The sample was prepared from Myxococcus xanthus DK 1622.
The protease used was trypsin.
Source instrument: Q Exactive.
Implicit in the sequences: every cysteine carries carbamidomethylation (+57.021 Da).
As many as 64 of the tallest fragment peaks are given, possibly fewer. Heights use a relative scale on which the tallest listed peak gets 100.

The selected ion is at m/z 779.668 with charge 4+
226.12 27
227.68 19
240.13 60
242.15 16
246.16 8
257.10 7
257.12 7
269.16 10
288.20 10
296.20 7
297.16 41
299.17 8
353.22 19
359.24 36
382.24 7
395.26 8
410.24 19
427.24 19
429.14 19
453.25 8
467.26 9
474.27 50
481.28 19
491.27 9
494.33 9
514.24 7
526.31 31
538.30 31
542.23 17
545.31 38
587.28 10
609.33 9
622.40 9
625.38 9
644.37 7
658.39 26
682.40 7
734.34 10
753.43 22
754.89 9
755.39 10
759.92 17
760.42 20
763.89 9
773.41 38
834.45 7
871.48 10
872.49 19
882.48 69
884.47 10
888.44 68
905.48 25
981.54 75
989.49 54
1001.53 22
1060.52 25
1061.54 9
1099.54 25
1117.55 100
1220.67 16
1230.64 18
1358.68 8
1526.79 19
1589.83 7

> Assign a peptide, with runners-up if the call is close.
MPVVVVGAEVPAALQGAPAGALGATDDLADALR [99%]

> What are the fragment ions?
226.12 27 internal GAP
227.68 19 unknown
240.13 60 internal PAA
242.15 16 internal LQ
246.16 8 unknown
257.10 7 unknown
257.12 7 internal QGA
269.16 10 unknown
288.20 10 y2
296.20 7 internal PVV
297.16 41 internal GAPA
299.17 8 internal LQG
353.22 19 internal PAAL
359.24 36 y3
382.24 7 unknown
395.26 8 internal PVVV
410.24 19 internal PAGAL
427.24 19 b4
429.14 19 unknown
453.25 8 unknown
467.26 9 internal PAGALG
474.27 50 y4
481.28 19 internal PAALQ
491.27 9 unknown
494.33 9 internal PVVVV
514.24 7 unknown
526.31 31 b5
538.30 31 internal PAALQG
542.23 17 unknown
545.31 38 y5
587.28 10 unknown
609.33 9 unknown
622.40 9 unknown
625.38 9 b6
644.37 7 unknown
658.39 26 y6
682.40 7 b7
734.34 10 unknown
753.43 22 b8
754.89 9 y16-H2O++
755.39 10 y16-NH3++
759.92 17 unknown
760.42 20 unknown
763.89 9 y16++
773.41 38 y7
834.45 7 unknown
871.48 10 unknown
872.49 19 unknown
882.48 69 b9
884.47 10 unknown
888.44 68 y8
905.48 25 unknown
981.54 75 b10
989.49 54 y9
1001.53 22 unknown
1060.52 25 y10
1061.54 9 unknown
1099.54 25 y11-H2O
1117.55 100 y11
1220.67 16 b13
1230.64 18 y12
1358.68 8 y14
1526.79 19 y16
1589.83 7 unknown

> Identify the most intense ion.
What appears at m/z 1117.55 is y11, namely the last 11 residues (GATDDLADALR), charge 1+.

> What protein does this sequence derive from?
Response regulator (MXAN_5052, Q1D2B6), residues 440 to 472.

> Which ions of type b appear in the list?
b4, b5, b6, b7, b8, b9, b10 and b13.

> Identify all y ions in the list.
y2, y3, y4, y5, y6, y7, y8, y9, y10, y11, y12, y14 and y16.